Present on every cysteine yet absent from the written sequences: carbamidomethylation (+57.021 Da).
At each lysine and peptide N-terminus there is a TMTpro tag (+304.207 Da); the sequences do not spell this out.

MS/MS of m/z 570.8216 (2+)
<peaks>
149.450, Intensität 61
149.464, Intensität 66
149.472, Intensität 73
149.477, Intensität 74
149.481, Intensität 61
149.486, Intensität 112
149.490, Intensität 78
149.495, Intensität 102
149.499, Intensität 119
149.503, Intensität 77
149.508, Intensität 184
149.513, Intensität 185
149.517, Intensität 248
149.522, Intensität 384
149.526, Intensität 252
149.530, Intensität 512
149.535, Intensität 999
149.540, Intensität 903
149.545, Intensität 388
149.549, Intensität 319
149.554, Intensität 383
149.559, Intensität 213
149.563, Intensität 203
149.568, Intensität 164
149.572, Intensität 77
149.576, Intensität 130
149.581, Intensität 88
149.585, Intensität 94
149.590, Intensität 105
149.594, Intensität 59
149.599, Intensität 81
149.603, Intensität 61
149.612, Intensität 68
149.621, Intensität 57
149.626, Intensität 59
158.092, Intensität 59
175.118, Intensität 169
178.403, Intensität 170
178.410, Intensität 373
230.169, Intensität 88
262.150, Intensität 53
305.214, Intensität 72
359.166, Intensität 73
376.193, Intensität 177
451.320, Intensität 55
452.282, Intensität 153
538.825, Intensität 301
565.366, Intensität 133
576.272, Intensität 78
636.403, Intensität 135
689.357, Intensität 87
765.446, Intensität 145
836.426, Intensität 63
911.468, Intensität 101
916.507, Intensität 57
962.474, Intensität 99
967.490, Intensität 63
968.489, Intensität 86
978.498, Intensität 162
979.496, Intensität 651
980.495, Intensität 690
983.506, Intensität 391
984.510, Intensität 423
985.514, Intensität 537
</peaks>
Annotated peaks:
  376.193 y3
  175.118 y1
  452.282 b1
  765.446 b4
  636.403 b3
  565.366 b2
  689.357 y6
  576.272 y5
  359.166 y3-NH3
  305.214 whole tag
  158.092 y1-NH3
  262.150 y2
What it could be: {"FIAENSR": "90%"}
Modifications: only the fixed ones | Chemical formula: C44[13C]7H82N12[15N]2O15 | Calculated mass: 1139.6260 Da | Precursor error: +2.4 ppm | Matched intensity: 11% | Backbone bonds with an ion: 6 of 6 | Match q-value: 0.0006 | Protein: Queuosine 5'-phosphate N-glycosylase/hydrolase (QNG1, Q5T6V5) | Protein positions: 13-19 | Neutral mass: 1139.629 Da

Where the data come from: The sample analysed here came from Homo sapiens. The protein sample was treated with trypsin for digestion. These are HCD spectra acquired on Orbitrap Fusion Lumos.